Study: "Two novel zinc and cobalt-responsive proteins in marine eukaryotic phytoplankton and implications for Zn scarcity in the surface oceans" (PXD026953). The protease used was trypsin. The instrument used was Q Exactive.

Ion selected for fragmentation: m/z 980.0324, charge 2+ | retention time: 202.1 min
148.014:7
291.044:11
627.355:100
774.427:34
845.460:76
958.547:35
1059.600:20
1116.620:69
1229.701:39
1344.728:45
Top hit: VDISSLDLGTIAFPGANLR
Match probability: 90%
Theoretical neutral mass: 1958.0473 Da | Precursor mass error: +1.5 ppm | Share of listed intensity explained: 96% | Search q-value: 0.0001 | Neutral mass: 1958.050 Da | Residues the ladder does not order: V1-L6, P14-R19
Interpreted peaks: 627.36 y6; 774.43 y7 +F; 845.46 y8 +A; 958.55 y9 +I; 1059.60 y10 +T; 1116.62 y11 +G; 1229.70 y12 +L; 1344.73 y13 +D